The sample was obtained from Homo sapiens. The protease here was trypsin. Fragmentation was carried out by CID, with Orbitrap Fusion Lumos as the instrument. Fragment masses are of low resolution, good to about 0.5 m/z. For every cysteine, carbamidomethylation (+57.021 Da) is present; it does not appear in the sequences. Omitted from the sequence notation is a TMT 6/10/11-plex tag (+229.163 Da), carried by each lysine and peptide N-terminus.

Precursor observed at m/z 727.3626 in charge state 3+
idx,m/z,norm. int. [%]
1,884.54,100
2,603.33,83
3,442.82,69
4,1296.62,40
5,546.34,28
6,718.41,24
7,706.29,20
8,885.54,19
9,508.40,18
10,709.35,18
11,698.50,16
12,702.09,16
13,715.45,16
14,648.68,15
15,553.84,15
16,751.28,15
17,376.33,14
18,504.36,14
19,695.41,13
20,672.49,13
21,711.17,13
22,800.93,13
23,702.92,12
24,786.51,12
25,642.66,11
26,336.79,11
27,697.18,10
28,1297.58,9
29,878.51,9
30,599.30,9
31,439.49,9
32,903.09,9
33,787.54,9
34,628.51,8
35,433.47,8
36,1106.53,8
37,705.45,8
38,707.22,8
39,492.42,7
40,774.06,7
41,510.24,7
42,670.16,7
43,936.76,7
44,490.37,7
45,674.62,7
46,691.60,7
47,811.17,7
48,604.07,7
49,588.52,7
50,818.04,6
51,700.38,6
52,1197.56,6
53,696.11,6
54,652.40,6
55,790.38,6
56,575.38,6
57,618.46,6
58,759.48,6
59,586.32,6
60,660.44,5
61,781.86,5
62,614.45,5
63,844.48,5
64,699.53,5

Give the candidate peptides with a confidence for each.
CGVPFSCCVPDPAQK, probability 0.99

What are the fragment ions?
336.79	y4++
376.33	y1+
439.49	b6++
442.82	y6++
492.42	y7++
504.36	y2+
510.24	b7-H2O++
546.34	b3+
575.38	y3+
599.30	b8++
648.68	b9++
652.40	y9++
672.49	y4+
696.11	y10++
787.54	y5+
790.38	b5+
818.04	y12++
884.54	y6+
885.54	y6+ M+1
903.09	b14++
1197.56	b8+
1296.62	b9+
1297.58	b9+ M+1